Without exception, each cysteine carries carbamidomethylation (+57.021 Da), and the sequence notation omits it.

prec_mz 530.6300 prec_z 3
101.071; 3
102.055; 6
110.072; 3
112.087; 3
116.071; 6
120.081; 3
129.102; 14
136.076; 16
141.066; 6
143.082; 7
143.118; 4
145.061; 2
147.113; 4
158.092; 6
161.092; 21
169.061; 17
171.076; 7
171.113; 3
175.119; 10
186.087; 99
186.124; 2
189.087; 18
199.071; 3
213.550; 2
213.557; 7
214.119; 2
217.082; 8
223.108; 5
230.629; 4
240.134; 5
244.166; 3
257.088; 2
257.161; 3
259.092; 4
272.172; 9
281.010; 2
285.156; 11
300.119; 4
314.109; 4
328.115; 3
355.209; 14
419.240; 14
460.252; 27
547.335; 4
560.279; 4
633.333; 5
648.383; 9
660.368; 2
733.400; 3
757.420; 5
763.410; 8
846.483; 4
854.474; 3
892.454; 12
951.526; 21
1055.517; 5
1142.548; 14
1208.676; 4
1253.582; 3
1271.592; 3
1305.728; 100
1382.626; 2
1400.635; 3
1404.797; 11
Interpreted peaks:
| m/z | ion |
|---|---|
| 112.087 | immonium R-NH3 |
| 158.092 | a2 |
| 161.092 | internal ST-CO |
| 169.061 | b2-NH3 |
| 171.076 | internal ST-H2O |
| 175.119 | y1 |
| 186.087 | b2 |
| 186.124 | internal NV-CO |
| 189.087 | internal ST |
| 214.119 | internal NV |
| 230.629 | y4^2+ |
| 257.161 | a3 |
| 285.156 | b3 |
| 355.209 | internal PTR |
| 460.252 | y4 |
| 660.368 | y6 |
| 757.420 | y7 |
| 854.474 | y8 |
| 951.526 | y9 |
| 1208.676 | y11 |
| 1305.728 | y12 |
| 1404.797 | y13 |
Best match: ANVPTRPPPSIPSTR
Confidence in the match: 99%
Other possibilities: none in contention
Elemental formula: C69H116N22O21; Monoisotopic mass: 1588.8685 Da; Intensity explained: 63%; Bond coverage: 9 of 14; Precursor neutral mass: 1588.868 Da; Residues whose order the peaks leave open: A1-N2, T5-R6, S10-I11, P12-T14

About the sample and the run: Sample species: Nicotiana benthamiana. Sample details: material: leaf; extract: streptavidin-enriched biotinylated proteins; treatment: biotin labelling; method: Q Exactive HF, top7; pooled peak list. For digestion, trypsin was used. Multiply charged fragments may be listed at their singly charged m/z, since the data were charge-deconvoluted.